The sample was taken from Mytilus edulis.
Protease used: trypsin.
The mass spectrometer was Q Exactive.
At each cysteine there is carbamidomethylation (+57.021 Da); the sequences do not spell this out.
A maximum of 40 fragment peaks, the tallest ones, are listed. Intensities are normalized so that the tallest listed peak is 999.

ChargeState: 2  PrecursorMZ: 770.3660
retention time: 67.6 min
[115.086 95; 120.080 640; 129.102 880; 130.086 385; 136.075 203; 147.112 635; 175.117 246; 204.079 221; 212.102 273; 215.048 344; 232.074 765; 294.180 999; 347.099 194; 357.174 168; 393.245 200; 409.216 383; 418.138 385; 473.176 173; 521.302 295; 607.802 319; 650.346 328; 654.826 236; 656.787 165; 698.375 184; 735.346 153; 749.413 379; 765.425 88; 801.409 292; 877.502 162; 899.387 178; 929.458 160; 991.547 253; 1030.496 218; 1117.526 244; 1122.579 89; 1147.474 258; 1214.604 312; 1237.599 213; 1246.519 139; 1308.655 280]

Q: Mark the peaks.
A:
- 294.18: y2
- 129.10: y1-H2O
- 232.07: b2
- 120.08: immonium F
- 147.11: y1
- 130.09: y1-NH3
- 418.14: b4
- 749.41: y7
- 650.35: y6
- 521.30: y5
- 1308.66: y12
- 1147.47: b11
- 991.55: y9
- 654.83: y12^2+
- 204.08: a2
- 1237.60: y11
- 393.25: y3
- 347.10: int(CAD)
- 357.17: int(VEGA)
- 877.50: y8
- 1122.58: y10

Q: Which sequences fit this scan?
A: ACADMNKVEGAVFK (prob. 99%)

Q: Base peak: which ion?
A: m/z 294.180 = y2; the last 2 residues (FK), charge 1+.

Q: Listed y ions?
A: y1, y2, y3, y5, y6, y7, y8, y9, y10, y11 and y12.